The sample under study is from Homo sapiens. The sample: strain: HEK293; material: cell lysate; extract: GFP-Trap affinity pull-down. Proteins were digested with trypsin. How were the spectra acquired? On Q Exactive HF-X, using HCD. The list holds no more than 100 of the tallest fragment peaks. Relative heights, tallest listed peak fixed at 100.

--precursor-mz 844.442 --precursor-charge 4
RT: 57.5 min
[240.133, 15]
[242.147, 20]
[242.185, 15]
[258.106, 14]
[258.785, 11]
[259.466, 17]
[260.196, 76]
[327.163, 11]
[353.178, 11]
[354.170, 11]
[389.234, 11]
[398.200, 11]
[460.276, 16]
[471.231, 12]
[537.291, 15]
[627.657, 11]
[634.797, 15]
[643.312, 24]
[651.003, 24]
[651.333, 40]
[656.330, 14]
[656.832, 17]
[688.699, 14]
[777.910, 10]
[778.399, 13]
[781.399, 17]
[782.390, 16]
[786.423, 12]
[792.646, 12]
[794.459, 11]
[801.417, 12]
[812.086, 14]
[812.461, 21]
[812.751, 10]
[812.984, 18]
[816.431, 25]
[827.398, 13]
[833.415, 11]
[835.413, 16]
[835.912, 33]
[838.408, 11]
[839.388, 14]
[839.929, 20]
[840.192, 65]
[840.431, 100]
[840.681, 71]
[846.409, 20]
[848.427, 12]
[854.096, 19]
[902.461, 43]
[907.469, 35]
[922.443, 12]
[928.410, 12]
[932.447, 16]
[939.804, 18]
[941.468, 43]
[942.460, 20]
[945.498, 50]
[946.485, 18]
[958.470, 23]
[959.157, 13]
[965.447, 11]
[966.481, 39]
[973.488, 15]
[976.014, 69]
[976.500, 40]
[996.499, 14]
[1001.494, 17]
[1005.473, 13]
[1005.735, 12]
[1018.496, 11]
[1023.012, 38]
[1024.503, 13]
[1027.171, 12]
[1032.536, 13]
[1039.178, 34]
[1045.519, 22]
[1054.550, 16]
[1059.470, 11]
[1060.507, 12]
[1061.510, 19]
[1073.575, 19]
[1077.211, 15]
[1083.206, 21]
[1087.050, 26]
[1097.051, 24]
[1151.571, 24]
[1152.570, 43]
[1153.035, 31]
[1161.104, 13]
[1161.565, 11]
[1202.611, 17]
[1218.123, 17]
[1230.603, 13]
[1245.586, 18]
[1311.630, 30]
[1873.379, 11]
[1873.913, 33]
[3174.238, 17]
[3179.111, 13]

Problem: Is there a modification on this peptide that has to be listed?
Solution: No, none.

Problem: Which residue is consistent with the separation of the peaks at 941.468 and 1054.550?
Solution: Taking the difference yields 113.082, in agreement with leucine or isoleucine (L/I), residue mass 113.084.

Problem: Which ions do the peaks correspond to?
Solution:
- y2, 260.196
- y3, 389.234
- y4, 460.276
- y7, 816.431
- y8, 945.498
- y9, 1073.575
- y9^2, 537.291
- y10, 1202.611
- y13^2, 786.423
- y15^2, 907.469
- y16^2, 976.014
- y16^3, 651.003
- y17^2, 1032.536
- y17^3, 688.699
- y18^2, 1097.051
- y19^2, 1161.104
- y20^3, 812.086
- b2, 242.185
- b8, 941.468
- b8^2, 471.231
- b9, 1054.550
- b11, 1311.630
- b11^2, 656.330
- b13^2, 781.399
- b15^2, 902.461
- b16^2, 966.481
- b17^2, 1023.012
- b18^2, 1087.050
- b19^2, 1151.571
- b26^3, 1039.178
- y11-18^2, 656.832
- y13-17^2, 777.910
- y19-17^2, 1152.570
- b7-17^2, 398.200
- precursor-18^4, 839.929
- precursor-17^4, 840.192
- internal LQ, 242.147
- internal QE, 258.106
- y16^3 M+1, 651.333

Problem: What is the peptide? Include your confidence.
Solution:
1) KLNQQAEELQEIHEIQLQEKEQEVAELK [0.99]

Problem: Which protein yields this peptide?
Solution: Golgin subfamily A member 4 (GOLGA4, Q13439), residues 1050 to 1077.

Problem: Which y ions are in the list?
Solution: y2, y3, y4, y7, y8, y9, y10, y13, y15, y16, y17, y18, y19 and y20.

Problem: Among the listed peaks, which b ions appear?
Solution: b2, b8, b9, b11, b13, b15, b16, b17, b18, b19 and b26.